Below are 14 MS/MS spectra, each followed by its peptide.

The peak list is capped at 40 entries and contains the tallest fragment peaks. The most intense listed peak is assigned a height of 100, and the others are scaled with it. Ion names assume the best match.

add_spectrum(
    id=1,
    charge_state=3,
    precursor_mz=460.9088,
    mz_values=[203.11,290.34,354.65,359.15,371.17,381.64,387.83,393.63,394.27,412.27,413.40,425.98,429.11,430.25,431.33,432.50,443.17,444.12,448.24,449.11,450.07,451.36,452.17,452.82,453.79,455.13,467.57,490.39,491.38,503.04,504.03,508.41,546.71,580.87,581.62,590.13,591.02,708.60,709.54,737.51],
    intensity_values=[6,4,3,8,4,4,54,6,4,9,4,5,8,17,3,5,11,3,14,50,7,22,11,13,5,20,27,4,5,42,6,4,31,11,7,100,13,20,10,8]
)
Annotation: 590.13 -> y12++, 503.04 -> y10++, 546.71 -> y11++, 467.57 -> y9++, 708.60 -> y7+, 455.13 -> precursor-H2O+++, 430.25 -> b5-H2O+, 448.24 -> b5+, 443.17 -> y4+, 580.87 -> y12-H2O++, 709.54 -> y7+ isotope, 203.11 -> b2+, 290.34 -> b3+, 444.12 -> y4+ isotope, 431.33 -> b5-H2O+ isotope
Hits:
  SDSSAPQPPAKPAK	90%

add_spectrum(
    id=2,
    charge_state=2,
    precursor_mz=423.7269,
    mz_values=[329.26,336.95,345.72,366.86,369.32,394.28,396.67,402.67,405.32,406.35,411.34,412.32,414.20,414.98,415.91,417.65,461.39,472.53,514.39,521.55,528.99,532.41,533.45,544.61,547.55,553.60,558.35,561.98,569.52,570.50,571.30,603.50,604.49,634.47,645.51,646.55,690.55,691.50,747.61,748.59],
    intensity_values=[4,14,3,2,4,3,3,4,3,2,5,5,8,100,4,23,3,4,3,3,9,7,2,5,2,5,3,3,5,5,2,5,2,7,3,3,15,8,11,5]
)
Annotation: 414.98 -> precursor-H2O++, 690.55 -> y6+, 336.95 -> y6-H2O++, 747.61 -> y7+, 691.50 -> y6+ isotope, 532.41 -> y4+, 748.59 -> y7+ isotope, 603.50 -> y5+, 461.39 -> y3+, 533.45 -> y4+ isotope, 604.49 -> y5+ isotope
Hits:
  VGSAAQWK	99%

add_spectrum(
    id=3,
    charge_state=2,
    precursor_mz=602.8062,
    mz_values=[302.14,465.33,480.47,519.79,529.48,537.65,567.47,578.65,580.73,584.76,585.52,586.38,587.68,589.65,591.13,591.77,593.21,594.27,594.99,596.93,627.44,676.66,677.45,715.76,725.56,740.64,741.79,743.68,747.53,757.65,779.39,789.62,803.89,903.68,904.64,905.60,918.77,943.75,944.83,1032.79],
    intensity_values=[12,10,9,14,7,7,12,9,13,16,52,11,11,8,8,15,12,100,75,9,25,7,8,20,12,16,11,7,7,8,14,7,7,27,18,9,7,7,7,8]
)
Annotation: 594.27 -> precursor-H2O++, 903.68 -> y7+, 627.44 -> y5+, 904.64 -> y7+ isotope, 740.64 -> y6+, 725.56 -> b5+, 302.14 -> b2+, 465.33 -> b3+, 480.47 -> y4+
Hits:
  WDYIFSFVK	99%

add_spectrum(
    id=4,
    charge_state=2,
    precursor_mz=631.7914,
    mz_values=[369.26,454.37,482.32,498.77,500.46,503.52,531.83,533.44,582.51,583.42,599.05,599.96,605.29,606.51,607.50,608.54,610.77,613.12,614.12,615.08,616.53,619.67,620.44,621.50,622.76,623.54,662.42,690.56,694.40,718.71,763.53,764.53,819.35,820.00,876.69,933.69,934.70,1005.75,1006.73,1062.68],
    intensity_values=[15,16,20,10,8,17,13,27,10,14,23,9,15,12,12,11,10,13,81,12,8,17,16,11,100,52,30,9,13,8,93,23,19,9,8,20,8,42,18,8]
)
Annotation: 622.76 -> precursor-H2O++, 763.53 -> y7+, 662.42 -> y6+, 533.44 -> y5+, 764.53 -> y7+ isotope, 933.69 -> y9+, 482.32 -> b5-H2O+, 369.26 -> b4-H2O+, 583.42 -> b6-H2O+, 531.83 -> y10++, 876.69 -> y8+, 1062.68 -> y10+, 934.70 -> y9+ isotope, 500.46 -> b5+
Hits:
  EAEGLTEGEAEK	99%

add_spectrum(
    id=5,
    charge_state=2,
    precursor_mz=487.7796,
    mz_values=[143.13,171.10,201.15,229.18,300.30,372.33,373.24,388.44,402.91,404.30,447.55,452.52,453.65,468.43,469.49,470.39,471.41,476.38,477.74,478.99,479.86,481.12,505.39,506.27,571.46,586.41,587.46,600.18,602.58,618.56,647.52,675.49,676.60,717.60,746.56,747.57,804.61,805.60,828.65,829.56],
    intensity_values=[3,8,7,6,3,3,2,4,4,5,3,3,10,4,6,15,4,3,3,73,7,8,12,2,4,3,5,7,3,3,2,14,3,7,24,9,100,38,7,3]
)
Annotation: 804.61 -> y8+, 478.99 -> precursor-H2O++, 805.60 -> y8+ isotope, 171.10 -> b2+, 828.65 -> b9+, 717.60 -> y7+, 587.46 -> b6+, 388.44 -> y4+, 402.91 -> y8++, 468.43 -> b5-H2O+, 452.52 -> y9++, 602.58 -> y6+, 829.56 -> b9+ isotope
Hits:
  AVSDITGAIK	99%

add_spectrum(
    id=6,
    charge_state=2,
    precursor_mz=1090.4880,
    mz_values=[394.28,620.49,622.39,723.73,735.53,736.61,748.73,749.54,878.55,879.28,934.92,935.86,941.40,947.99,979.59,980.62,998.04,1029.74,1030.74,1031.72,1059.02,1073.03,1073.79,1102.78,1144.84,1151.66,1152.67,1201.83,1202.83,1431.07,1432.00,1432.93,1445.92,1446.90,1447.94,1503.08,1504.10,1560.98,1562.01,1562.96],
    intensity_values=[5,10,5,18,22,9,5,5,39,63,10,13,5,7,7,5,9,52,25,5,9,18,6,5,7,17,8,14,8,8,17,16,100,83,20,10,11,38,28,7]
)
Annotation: 1445.92 -> y13+, 1446.90 -> y13+ isotope, 1029.74 -> y9+, 1560.98 -> y14+, 1562.01 -> y14+ isotope, 1030.74 -> y9+ isotope, 735.53 -> b6+, 723.73 -> y13++, 1151.66 -> b10+, 1201.83 -> y11+, 620.49 -> b5+, 736.61 -> b6+ isotope, 1152.67 -> b10+ isotope, 1202.83 -> y11+ isotope, 1144.84 -> y10+, 979.59 -> b8+, 394.28 -> b3+, 980.62 -> b8+ isotope
Hits:
  YDDLLDPM(+15.99)GDPDLEEALSR	90%

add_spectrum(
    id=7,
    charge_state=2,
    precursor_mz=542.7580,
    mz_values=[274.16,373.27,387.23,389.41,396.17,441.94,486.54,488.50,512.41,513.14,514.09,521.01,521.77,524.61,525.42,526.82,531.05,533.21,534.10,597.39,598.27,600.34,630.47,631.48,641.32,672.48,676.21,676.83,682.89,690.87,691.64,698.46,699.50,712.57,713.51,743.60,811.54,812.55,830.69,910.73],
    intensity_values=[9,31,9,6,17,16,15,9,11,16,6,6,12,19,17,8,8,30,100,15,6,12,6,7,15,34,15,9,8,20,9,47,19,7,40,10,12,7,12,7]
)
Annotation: 534.10 -> precursor-H2O++, 698.46 -> y5+, 699.50 -> y5+ isotope, 441.94 -> y7++, 597.39 -> y4+, 811.54 -> y6+, 274.16 -> b3+, 387.23 -> b4+, 812.55 -> y6+ isotope, 598.27 -> y4+ isotope
Hits:
  SDALTM(+15.99)QFR	99%

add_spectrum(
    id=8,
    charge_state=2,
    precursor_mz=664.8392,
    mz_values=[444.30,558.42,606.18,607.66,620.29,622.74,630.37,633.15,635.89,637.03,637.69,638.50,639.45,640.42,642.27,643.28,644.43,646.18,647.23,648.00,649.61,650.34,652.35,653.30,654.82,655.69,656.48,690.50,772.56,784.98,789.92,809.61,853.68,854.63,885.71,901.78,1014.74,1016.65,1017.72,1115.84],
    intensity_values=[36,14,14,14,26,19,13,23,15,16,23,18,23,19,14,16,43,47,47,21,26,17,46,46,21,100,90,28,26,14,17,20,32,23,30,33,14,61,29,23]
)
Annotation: 655.69 -> precursor-H2O++, 444.30 -> y4+, 901.78 -> y8+, 885.71 -> b8+, 772.56 -> y7+, 1014.74 -> y9+
Hits:
  ANEIELSQPAEK	90%

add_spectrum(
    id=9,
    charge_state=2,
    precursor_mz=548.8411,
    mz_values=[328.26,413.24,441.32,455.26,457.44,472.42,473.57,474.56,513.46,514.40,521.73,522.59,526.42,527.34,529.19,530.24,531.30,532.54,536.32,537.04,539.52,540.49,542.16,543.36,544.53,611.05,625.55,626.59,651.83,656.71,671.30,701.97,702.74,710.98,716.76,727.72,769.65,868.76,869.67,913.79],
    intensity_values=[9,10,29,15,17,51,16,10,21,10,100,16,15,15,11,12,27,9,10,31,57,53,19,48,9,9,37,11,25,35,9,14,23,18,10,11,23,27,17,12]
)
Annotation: 539.52 -> precursor-H2O++, 472.42 -> y4+, 543.36 -> y5+, 625.55 -> b6+, 656.71 -> y6+, 441.32 -> b4+, 868.76 -> y8+, 769.65 -> y7+, 869.67 -> y8+ isotope, 473.57 -> y4+ isotope, 526.42 -> y5-NH3+ or a5+, 626.59 -> b6+ isotope, 328.26 -> b3+, 544.53 -> y5+ isotope
Hits:
  VEVLLAPLSR	99%

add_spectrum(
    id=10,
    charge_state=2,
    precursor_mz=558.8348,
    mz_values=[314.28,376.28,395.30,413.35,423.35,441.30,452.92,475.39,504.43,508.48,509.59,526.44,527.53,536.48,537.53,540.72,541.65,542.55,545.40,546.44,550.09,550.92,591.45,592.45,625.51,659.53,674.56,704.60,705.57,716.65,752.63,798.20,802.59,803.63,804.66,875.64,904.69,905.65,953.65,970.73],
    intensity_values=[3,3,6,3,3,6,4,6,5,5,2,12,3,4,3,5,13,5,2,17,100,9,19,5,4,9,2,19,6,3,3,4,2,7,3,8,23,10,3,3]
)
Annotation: 550.09 -> precursor-H2O++, 904.69 -> y8+, 591.45 -> y5+, 704.60 -> y6+, 526.44 -> b5+, 905.65 -> y8+ isotope, 803.63 -> y7+, 705.57 -> y6+ isotope, 504.43 -> y4+, 592.45 -> y5+ isotope, 508.48 -> b5-H2O+, 452.92 -> y8++, 413.35 -> b4+, 376.28 -> y3+, 970.73 -> b9+, 953.65 -> b9-NH3+, 527.53 -> b5+ isotope, 314.28 -> b3+, 804.66 -> y7+ isotope
Hits:
  VLTVISQTQK	99%

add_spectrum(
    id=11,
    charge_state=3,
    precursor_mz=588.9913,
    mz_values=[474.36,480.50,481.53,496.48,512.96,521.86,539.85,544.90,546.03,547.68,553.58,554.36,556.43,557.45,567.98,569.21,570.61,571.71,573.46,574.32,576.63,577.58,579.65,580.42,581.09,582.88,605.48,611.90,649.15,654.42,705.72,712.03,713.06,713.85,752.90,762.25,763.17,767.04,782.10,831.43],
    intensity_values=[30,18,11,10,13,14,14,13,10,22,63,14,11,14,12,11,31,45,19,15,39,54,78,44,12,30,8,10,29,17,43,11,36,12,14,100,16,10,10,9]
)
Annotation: 762.25 -> y15++, 705.72 -> y14++, 649.15 -> y13++, 654.42 -> y6+, 557.45 -> y5+, 512.96 -> b10++, 556.43 -> b11++ or b5+
Hits:
  NQLISKPAATSPSVHSK	90%

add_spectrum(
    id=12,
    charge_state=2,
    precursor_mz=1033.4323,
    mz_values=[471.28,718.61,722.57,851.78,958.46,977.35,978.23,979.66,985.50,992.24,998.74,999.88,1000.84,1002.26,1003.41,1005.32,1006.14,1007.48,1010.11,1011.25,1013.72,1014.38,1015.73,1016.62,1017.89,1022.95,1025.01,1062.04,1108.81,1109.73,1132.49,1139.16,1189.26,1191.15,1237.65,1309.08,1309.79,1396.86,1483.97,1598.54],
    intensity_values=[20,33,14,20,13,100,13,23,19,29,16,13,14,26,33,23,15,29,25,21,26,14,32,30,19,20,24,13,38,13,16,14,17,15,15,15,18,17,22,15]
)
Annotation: 977.35 -> y17++, 1108.81 -> y9+, 979.66 -> y8+, 851.78 -> y7+, 1237.65 -> y10+, 722.57 -> y6+, 958.46 -> b9+, 1109.73 -> y9+ isotope
Hits:
  IPEEDSSAEEQEEETTDK	90%

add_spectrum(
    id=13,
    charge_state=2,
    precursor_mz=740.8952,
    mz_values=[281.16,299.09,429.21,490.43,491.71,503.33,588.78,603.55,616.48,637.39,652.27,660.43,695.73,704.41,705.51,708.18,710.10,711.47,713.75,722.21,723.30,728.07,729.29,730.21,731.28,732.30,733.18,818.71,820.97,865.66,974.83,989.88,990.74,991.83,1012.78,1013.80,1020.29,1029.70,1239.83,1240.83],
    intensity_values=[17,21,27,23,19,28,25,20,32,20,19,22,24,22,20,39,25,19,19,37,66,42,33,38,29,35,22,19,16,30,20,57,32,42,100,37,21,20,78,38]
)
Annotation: 1012.78 -> y8+, 1239.83 -> y10+, 991.83 -> b8+, 1240.83 -> y10+ isotope, 1013.80 -> y8+ isotope, 732.30 -> precursor-H2O++, 616.48 -> b5+, 865.66 -> y7+, 490.43 -> y4+, 603.55 -> y5+
Hits:
  LQNLFDFIDLSR	99%

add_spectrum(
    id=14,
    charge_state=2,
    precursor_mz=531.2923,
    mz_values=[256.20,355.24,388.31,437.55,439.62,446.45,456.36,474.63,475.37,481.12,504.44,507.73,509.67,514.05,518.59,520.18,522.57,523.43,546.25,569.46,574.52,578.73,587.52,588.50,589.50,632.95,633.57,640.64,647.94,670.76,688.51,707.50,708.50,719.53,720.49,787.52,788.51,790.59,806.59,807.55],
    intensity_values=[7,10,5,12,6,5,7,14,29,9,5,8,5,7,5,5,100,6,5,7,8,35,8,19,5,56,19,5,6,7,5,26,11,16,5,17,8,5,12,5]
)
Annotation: 522.57 -> precursor-H2O++, 475.37 -> y4+, 588.50 -> y5+, 719.53 -> y6+, 437.55 -> y8-H2O++, 587.52 -> b6+, 569.46 -> b6-H2O+, 456.36 -> b5-H2O+, 720.49 -> y6+ isotope, 589.50 -> y5+ isotope, 388.31 -> y3+, 790.59 -> y7+
Hits:
  LGTAMLSVNR	99%

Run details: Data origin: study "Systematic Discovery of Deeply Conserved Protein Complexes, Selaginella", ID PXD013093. Origin (species): Selaginella moellendorffii. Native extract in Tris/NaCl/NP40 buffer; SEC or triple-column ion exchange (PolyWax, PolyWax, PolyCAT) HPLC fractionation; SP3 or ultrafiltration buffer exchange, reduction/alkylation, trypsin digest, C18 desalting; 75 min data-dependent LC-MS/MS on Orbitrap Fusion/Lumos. Protein cleavage by trypsin. Instrument used: Orbitrap Fusion Lumos. Fragment tolerance: 0.5 m/z.